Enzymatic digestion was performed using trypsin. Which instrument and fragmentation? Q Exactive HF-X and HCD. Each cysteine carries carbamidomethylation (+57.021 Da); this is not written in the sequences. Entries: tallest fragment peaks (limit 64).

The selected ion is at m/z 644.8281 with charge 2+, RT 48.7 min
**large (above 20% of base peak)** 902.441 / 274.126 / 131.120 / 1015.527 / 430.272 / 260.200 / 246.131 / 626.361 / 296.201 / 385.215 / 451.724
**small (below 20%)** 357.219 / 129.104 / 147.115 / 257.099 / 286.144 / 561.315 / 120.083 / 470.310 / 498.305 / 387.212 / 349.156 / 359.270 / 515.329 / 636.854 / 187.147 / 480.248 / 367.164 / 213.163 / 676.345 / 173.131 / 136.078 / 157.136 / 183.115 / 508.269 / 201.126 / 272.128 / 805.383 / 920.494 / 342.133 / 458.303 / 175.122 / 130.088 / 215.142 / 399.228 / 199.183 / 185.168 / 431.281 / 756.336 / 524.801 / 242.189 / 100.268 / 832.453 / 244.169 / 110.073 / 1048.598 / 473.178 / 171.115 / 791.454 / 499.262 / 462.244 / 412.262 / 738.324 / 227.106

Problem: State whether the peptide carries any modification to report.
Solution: No modification to report.

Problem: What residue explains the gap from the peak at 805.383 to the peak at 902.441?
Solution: The match is proline (P): gap 97.058, residue mass 97.053.

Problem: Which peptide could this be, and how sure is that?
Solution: LCLPEDMPSVK (0.99)

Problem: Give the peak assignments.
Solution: {"y8+": 902.44, "b2+": 274.13, "y9+": 1015.53, "y4+": 430.27, "a2+": 246.13, "y8++": 451.72, "y1-H2O+": 129.10, "y1+": 147.12, "y5+": 561.32, "b3+": 387.21, "y6+": 676.35, "y9++": 508.27, "y7+": 805.38, "int(PED)": 342.13, "y1-NH3+": 130.09, "int(PEDM)": 473.18, "y9-H2O++": 499.26, "y4-H2O+": 412.26, "int(PE)": 227.11}

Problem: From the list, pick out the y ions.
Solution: y1, y4, y5, y6, y7, y8 and y9.